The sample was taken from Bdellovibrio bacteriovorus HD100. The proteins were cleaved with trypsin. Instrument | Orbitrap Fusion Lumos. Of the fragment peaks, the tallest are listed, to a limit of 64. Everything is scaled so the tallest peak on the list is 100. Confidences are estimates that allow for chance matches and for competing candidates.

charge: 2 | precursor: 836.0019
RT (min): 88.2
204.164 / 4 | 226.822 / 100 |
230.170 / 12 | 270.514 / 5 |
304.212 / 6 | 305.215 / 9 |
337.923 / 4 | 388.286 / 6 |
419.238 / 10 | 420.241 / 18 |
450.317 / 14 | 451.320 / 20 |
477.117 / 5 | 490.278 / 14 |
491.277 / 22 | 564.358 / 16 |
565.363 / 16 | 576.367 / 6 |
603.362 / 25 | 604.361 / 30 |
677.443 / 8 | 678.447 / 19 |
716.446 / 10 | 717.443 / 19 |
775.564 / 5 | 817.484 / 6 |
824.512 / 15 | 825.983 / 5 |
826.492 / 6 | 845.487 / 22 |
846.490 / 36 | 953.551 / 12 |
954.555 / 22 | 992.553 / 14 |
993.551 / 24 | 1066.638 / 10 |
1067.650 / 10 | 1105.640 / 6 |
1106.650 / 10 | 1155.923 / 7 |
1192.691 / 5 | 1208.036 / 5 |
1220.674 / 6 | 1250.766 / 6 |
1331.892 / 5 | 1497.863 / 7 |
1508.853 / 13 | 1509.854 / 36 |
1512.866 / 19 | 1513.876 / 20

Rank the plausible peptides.
(+304.21)-DAILEFLNK(+304.21) (firm, 99%)

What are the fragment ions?
ion	m/z
b5	846.490
b3	604.361
b6	993.551
b2	491.277
y5	954.555
y1	451.320
b4	717.443
y3	678.447
b1	420.241
y2	565.363
y6	1067.650
b7	1106.650
intact tag	305.215
a3	576.367
b8	1220.674
a8	1192.691

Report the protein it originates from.
Thioredoxin (B9G79_06925, A0A1Z3N778), residues 98 to 106.

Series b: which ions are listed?
b1, b2, b3, b4, b5, b6, b7 and b8.

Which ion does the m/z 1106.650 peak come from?
The peak at m/z 1106.650 is assigned to b7, which represents the first 7 residues (DAILEFL), charge 1+.